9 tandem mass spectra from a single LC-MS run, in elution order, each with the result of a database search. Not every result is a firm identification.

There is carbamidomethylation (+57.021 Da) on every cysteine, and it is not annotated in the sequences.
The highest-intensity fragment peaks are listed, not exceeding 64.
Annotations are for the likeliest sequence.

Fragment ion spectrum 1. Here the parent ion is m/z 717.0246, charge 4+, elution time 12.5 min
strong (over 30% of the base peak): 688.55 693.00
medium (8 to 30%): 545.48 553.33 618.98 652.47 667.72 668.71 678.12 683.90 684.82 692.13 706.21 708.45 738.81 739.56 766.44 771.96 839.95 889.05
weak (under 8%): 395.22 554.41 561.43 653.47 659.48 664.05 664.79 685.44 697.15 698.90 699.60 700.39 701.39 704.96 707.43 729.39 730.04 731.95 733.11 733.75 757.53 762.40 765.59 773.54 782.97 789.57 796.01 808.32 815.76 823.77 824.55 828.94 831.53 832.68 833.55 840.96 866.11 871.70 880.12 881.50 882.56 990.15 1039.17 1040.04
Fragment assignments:
y5 553.33
y6 652.47
y9++ 545.48
y11++ 667.72
y12++ 731.95
b6 762.40
b10++ 618.98
b14++ 889.05
b17+++ 738.81
b14-H3PO4++ 839.95
b16-H3PO4++ 990.15
b17-H3PO4+++ 706.21
p-H3PO4++++ 693.00
y5 isotope 554.41
Possible peptides: {"DHEHKDDEDDS[Phospho]EEDYHHVPSHGR": "very strong"}
Error: -0.1 ppm; Intensity explained: 41%; Backbone bonds with an ion: 7 of 22; Residues the ladder does not order: D1-D6, D7-D10, E13-D14, Y15-H17, P19-R23

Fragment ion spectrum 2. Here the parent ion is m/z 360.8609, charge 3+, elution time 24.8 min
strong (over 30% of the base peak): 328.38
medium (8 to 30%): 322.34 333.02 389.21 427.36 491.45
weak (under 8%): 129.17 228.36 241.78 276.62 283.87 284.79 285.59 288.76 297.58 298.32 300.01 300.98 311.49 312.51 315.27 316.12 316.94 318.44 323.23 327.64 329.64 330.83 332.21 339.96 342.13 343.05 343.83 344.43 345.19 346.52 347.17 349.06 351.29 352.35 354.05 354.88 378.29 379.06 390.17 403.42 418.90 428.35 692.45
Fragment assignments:
y3 389.21
y7++ 427.36
y8++ 491.45
b3 315.27
y1-H2O 129.17
y7-H3PO4++ 378.29
b6-H3PO4++ 297.58
p-H3PO4+++ 328.38
y3 isotope 390.17
Possible peptides: {"VKSS[Phospho]PLIEK": "strong"}
Error: -1.8 ppm; Intensity explained: 55%; Backbone bonds with an ion: 4 of 8; Residues the ladder does not order: S4-L6, I7-K9

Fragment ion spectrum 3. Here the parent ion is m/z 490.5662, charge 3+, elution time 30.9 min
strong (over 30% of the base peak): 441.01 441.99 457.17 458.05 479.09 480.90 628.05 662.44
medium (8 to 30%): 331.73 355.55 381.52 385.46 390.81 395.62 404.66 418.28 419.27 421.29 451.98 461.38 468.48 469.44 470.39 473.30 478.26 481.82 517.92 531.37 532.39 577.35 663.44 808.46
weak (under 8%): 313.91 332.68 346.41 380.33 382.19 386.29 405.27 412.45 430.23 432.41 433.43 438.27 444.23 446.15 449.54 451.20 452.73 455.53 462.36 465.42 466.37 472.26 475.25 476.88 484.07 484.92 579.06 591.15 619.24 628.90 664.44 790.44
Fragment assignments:
y3 418.28
y4 531.37
y5 662.44
y5++ 331.73
y6++ 381.52
y9++ 577.35
y9+++ 385.46
y10++ 628.05
b7 808.46
b7++ 404.66
b8++ 470.39
b8-H2O++ 461.38
b9-H2O++ 517.92
p-H3PO4+++ 458.05
y4 isotope 532.39
y5 isotope 663.44
Possible peptides: {"SQTKS[Phospho]PVMLQDR": "moderate", "SQT[Phospho]KSPVMLQDR": "very weak", "S[Phospho]QTKSPVMLQDR": "very weak"}
Positional isomers that this scan does not fully resolve.

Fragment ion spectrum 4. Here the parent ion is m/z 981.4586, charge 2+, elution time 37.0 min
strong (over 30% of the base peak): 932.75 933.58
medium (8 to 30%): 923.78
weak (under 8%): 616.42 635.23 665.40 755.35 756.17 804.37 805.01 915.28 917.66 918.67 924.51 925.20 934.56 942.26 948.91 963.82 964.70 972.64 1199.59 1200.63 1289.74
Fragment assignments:
y11 1199.59
y14++ 804.37
b6-H3PO4 665.40
p-H3PO4++ 932.75
y11 isotope 1200.63
Possible peptides: {"[Gln->pyro-Glu]-QQDLKS[Phospho]PSQRDEIAGAR": "strong"}
Error: +1.2 ppm; Intensity explained: 61%; Backbone bonds with an ion: 2 of 16; Residues the ladder does not order: Q1-D3, L4-S6, P7-R17

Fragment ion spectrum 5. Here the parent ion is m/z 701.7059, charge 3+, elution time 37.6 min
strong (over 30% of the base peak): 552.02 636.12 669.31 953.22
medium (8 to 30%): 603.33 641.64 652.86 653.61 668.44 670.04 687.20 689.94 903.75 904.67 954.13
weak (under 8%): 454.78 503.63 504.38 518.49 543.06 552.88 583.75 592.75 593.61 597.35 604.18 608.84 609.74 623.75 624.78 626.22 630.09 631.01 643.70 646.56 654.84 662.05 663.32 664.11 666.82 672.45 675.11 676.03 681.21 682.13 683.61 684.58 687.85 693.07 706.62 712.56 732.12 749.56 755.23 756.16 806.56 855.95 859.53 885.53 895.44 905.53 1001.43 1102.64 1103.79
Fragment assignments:
y7 712.56
y11 1102.64
y11++ 552.02
y18++ 953.22
y18+++ 636.12
y19+++ 668.44
b9 1001.43
b13-H2O++ 687.20
y17+++ or y18-H3PO4+++ 603.33
p-H3PO4+++ 669.31
Possible peptides: {"TPPPTTPKT[Phospho]PPPVAPKPGSR": "weak", "TPPPTT[Phospho]PKTPPPVAPKPGSR": "weak", "TPPPT[Phospho]TPKTPPPVAPKPGSR": "very weak"}
Positional isomers that this scan does not fully resolve.

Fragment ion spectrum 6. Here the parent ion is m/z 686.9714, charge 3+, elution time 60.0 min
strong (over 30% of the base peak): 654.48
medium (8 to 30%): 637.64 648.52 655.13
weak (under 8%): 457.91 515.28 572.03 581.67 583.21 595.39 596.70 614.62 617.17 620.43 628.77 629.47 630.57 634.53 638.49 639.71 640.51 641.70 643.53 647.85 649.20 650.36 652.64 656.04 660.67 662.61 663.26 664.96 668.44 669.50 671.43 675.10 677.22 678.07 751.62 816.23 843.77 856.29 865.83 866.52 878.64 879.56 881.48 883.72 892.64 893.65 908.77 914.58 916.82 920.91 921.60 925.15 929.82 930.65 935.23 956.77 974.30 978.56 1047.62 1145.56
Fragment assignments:
b10++ 655.13
p-H3PO4+++ 654.48
Possible peptides: {"LSEYKS[Phospho]ELDYMSKEEK": "moderate", "LSEY[Phospho]KSELDYMSKEEK": "very weak", "LS[Phospho]EYKSELDYMSKEEK": "very weak"}
Positional isomers that this scan does not fully resolve.

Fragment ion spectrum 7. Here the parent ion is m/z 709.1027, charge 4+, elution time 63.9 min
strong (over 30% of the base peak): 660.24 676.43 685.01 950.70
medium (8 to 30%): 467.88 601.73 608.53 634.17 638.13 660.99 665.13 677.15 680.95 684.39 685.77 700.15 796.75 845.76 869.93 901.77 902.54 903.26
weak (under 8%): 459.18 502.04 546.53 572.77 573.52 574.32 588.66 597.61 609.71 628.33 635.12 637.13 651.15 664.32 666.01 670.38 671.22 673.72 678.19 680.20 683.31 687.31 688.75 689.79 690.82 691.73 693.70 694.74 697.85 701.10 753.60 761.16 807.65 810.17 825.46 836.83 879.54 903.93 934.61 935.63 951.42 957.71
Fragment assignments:
y16++ 950.70
y16+++ 634.17
b9 934.61
b9++ 467.88
b12++ 608.53
b13++ 665.13
b7-NH3 676.43
y14++ or y22+++ 845.76
y15++ or y16-H3PO4++ 901.77
p-H3PO4++++ 685.01
Possible peptides: {"KVAAGHELQPLAIVDQRPSS[Phospho]RASS[Phospho]R": "very weak", "KVAAGHELQPLAIVDQRPSSRAS[Phospho]S[Phospho]R": "very weak", "KVAAGHELQPLAIVDQRPS[Phospho]SRASS[Phospho]R": "very weak", "KVAAGHELQPLAIVDQRPSS[Phospho]RAS[Phospho]SR": "very weak"}
Positional isomers that this scan does not fully resolve.

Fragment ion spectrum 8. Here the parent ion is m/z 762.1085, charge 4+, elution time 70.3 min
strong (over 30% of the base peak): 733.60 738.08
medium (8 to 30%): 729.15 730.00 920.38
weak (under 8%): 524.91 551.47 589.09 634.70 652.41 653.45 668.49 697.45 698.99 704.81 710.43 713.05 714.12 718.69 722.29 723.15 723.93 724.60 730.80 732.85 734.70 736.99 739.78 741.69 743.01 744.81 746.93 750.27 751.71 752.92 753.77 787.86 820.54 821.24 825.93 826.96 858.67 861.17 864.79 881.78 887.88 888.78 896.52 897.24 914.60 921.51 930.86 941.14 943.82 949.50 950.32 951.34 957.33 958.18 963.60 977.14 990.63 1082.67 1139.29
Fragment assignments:
y4 551.47
y5 652.41
y7 864.79
b17++ or y25+++ 920.38
p-H3PO4++++ 738.08
y5 isotope 653.45
Possible peptides: {"TGEADLSHTSS[Phospho]DDESRAGTPSLVTYLKK": "very weak", "TGEADLS[Phospho]HTSSDDESRAGTPSLVTYLKK": "very weak", "TGEADLSHTS[Phospho]SDDESRAGTPSLVTYLKK": "very weak", "T[Phospho]GEADLSHTSSDDESRAGTPSLVTYLKK": "very weak"}
Positional isomers that this scan does not fully resolve.

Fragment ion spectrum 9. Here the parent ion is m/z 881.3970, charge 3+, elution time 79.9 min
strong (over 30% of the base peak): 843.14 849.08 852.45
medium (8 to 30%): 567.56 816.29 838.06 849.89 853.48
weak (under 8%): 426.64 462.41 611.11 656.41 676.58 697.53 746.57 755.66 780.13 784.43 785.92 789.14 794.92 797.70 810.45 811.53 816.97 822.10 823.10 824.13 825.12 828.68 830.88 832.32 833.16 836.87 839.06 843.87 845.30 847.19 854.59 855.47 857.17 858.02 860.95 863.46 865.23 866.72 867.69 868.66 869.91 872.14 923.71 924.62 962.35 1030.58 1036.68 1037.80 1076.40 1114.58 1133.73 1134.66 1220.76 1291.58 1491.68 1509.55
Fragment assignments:
y5 656.41
y7 852.45
y8 923.71
y9 1036.68
y10 1133.73
y10++ 567.56
y11 1220.76
y12++ 676.58
y14++ 797.70
b11 1291.58
b13 1509.55
b7-H3PO4 697.53
b8-H3PO4 784.43
b13-H2O 1491.68
b15-H3PO4++ 811.53
b16-H3PO4++ 847.19
p-H3PO4+++ 849.08
y7 isotope 853.48
Possible peptides: {"GVDT[Phospho]VSRSS[Phospho]LEMSPLAPVTNHER": "very weak", "GVDTVS[Phospho]RSS[Phospho]LEMSPLAPVTNHER": "very weak", "GVDT[Phospho]VSRS[Phospho]SLEMSPLAPVTNHER": "very weak", "GVDTVSRS[Phospho]S[Phospho]LEMSPLAPVTNHER": "very weak"}
Positional isomers that this scan does not fully resolve.

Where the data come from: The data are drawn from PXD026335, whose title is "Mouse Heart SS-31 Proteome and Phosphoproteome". Sample source (organism): Mus musculus. The sample: material: heart; extract: phosphopeptide enrichment (Fe-IMAC); method: LTQ Orbitrap Velos, CID ion trap MS/MS. Protein digestion was performed with trypsin. For these spectra the fragmentation method was CID. Fragment m/z values are accurate only to about 0.5.